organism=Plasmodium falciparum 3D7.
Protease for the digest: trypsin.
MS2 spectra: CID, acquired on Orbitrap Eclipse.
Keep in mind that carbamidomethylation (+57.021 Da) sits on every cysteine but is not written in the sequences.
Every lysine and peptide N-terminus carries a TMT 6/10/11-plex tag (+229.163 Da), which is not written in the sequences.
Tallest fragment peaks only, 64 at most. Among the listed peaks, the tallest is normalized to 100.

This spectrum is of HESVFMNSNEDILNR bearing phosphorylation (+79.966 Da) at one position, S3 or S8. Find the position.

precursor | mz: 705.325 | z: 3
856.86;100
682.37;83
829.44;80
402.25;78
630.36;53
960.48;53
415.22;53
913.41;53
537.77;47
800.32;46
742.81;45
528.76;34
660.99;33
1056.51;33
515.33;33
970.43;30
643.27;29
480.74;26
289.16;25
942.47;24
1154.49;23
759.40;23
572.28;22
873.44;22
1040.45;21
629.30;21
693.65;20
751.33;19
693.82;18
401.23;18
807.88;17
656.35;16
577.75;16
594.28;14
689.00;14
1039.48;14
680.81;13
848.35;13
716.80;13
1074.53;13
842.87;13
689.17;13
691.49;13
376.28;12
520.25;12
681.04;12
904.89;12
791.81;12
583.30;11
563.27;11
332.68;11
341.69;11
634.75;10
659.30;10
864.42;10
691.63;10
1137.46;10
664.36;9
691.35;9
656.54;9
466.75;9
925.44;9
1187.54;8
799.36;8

With the modification on S8 there is a fit to b5²⁺ at 415.22, b4 at 682.37 and b5 at 829.44; with it on S3 there is not. The site of modification is S8; the peptide is HESVFMNS(ph)NEDILNR.

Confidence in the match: firm, 99%
Annotation:
* 289.16 = y2
* 402.25 = y3
* 515.33 = y4
* 630.36 = y5
* 759.40 = y6
* 873.44 = y7
* 1040.45 = y8
* 1154.49 = y9
* 577.75 = y9²⁺
* 643.27 = y10²⁺
* 716.80 = y11²⁺
* 583.30 = b3
* 682.37 = b4
* 341.69 = b4²⁺
* 829.44 = b5
* 415.22 = b5²⁺
* 960.48 = b6
* 480.74 = b6²⁺
* 1074.53 = b7
* 537.77 = b7²⁺
* 742.81 = b10²⁺
* 800.32 = b11²⁺
* 856.86 = b12²⁺
* 913.41 = b13²⁺
* 970.43 = b14²⁺
* 1137.46 = y9-NH3
* 1187.54 = y10-H3PO4
* 594.28 = y10-H3PO4²⁺
* 634.75 = y10-NH3²⁺
* 664.36 = b4-H2O
* 332.68 = b4-H2O²⁺
* 942.47 = b6-H2O
* 1056.51 = b7-H2O
* 528.76 = b7-H2O²⁺
* 572.28 = b8-H3PO4²⁺
* 629.30 = b9-H3PO4²⁺
* 693.82 = b10-H3PO4²⁺
* 751.33 = b11-H3PO4²⁺
* 791.81 = b11-NH3²⁺
* 807.88 = b12-H3PO4²⁺
* 848.35 = b12-NH3²⁺
* 864.42 = b13-H3PO4²⁺
* 904.89 = b13-NH3²⁺